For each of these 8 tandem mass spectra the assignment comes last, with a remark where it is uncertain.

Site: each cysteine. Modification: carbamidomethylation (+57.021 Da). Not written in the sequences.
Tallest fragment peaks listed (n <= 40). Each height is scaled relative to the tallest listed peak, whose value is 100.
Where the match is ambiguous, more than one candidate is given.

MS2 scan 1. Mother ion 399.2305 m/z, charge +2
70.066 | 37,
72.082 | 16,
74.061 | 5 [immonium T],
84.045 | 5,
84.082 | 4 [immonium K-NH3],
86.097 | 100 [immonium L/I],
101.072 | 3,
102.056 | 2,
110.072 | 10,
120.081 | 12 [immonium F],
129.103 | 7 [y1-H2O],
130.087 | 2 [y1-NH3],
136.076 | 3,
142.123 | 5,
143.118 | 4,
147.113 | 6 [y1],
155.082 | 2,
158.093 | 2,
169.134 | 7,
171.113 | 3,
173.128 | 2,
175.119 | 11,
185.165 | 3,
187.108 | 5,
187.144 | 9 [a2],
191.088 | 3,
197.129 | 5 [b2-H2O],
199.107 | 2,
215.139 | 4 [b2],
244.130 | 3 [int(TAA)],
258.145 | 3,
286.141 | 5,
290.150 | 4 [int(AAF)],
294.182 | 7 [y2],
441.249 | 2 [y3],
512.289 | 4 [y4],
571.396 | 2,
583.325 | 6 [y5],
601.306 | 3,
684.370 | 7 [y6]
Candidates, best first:
1) LTAAFFK - 0.95
Elemental formula: C40H60N8O9; Backbone bonds with an ion: 6 of 6; Protein: 1-acyl-sn-glycerol-3-phosphate acyltransferase (plsC3, A0ABY3Z829); Order not shown by the fragments: none

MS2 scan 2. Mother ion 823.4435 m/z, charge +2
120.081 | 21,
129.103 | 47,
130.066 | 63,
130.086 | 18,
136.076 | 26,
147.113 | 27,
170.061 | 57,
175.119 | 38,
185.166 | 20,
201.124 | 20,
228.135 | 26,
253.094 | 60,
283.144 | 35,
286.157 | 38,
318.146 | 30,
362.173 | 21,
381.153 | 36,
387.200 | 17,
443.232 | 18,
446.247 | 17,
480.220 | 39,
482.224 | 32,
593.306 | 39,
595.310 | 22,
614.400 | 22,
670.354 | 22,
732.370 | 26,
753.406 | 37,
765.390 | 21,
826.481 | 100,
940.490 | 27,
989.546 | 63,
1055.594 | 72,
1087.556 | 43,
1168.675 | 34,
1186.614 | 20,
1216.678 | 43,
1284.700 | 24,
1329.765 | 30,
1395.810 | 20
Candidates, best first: no peptide assigned

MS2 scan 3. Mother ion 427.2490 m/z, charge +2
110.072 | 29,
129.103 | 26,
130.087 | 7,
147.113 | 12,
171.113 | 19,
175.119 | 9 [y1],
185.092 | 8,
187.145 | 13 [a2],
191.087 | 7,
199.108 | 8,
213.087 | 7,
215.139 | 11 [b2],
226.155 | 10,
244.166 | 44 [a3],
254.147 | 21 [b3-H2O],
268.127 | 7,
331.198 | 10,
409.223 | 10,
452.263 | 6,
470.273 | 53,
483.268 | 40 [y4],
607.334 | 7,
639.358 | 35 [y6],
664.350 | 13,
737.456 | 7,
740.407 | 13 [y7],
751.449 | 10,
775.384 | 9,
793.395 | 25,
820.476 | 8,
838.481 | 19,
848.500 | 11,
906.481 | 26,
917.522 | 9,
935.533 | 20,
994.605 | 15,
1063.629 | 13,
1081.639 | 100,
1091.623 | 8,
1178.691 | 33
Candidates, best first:
1) LTGVPNPR - 0.80

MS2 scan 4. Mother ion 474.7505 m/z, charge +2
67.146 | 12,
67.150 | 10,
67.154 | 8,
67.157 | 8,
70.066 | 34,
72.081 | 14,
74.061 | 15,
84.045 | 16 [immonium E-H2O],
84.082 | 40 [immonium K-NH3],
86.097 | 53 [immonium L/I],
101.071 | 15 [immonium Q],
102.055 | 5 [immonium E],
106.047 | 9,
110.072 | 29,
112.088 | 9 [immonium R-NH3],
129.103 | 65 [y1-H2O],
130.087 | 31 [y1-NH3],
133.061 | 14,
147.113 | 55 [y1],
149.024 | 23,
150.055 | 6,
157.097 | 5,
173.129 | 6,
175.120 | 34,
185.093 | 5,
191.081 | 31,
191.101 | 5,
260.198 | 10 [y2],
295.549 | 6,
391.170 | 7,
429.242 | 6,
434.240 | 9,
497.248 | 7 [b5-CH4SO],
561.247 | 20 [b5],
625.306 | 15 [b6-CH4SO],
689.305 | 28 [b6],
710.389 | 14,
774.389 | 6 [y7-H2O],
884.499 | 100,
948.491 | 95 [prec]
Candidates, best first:
1) RGM[+15.9949]AEQLK - 0.65

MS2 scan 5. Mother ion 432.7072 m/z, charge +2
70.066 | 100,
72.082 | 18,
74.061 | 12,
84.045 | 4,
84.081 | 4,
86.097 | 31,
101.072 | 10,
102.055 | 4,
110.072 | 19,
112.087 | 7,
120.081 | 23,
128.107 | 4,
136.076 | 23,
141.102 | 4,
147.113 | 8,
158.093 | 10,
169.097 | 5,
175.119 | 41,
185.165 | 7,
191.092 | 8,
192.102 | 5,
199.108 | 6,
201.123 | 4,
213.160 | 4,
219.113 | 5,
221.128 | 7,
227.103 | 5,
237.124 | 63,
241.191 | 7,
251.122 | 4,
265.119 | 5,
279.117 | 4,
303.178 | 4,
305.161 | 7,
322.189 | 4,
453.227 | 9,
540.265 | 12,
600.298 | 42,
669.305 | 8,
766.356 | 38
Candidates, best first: unknown

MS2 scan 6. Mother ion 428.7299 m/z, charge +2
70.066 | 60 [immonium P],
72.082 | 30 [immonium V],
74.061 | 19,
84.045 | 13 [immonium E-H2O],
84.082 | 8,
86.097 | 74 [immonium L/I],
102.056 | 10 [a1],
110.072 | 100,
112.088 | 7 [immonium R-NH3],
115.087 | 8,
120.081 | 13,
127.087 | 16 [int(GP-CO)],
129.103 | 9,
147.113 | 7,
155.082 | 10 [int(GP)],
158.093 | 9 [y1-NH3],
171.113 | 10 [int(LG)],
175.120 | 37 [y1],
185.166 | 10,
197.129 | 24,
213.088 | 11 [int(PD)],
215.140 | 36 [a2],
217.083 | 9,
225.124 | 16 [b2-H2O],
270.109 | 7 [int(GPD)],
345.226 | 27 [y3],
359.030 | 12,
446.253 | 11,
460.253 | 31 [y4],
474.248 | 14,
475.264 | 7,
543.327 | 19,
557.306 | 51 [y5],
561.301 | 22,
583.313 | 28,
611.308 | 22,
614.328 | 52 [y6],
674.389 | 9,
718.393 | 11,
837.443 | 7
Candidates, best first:
1) ELGPDAVR - 0.95
Elemental formula: C36H61N11O13; Backbone bonds with an ion: 5 of 7; Protein: mannose-6-phosphate isomerase (manA, A0ABY3Z648); Order not shown by the fragments: E1-L2, A6-V7

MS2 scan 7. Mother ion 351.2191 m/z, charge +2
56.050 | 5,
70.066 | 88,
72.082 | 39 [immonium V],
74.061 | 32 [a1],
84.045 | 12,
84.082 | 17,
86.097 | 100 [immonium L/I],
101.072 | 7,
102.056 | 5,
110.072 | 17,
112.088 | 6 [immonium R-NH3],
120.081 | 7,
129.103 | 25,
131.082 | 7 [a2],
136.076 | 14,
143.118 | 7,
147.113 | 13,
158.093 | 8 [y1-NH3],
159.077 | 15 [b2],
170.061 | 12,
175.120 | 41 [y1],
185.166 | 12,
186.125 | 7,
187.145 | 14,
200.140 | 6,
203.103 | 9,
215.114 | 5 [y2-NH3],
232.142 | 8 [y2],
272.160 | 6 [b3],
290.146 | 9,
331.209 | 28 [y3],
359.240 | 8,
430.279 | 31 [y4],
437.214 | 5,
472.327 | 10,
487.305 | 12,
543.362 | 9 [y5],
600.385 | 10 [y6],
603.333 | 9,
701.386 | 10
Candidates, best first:
1) TGLVVGR - 0.95
Elemental formula: C30H56N10O9; Backbone bonds with an ion: 6 of 6; Protein: Epimerase family protein (SRIMR7_30045, A0ABY3Z7W8); Order not shown by the fragments: none

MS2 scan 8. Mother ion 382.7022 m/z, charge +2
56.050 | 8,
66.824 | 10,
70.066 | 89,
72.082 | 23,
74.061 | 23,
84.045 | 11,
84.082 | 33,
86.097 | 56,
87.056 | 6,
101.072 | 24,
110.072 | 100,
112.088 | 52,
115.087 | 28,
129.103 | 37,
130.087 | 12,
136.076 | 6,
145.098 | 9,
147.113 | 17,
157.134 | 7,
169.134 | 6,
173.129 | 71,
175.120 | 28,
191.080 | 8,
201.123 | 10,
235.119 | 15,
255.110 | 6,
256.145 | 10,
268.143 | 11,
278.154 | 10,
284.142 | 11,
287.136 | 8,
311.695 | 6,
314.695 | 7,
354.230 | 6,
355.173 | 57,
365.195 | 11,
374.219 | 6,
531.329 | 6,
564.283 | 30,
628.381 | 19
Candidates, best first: not identified

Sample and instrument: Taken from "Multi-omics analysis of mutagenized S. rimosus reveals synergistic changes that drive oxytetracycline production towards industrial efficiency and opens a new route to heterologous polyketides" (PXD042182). Species: Streptomyces rimosus subsp. rimosus. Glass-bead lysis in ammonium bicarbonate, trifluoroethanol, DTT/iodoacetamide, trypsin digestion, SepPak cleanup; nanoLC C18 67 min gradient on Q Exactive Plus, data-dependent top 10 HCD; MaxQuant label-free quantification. Digestion protease: trypsin. Processing: isotope clusters collapsed and converted to charge 1; other peaks left as measured.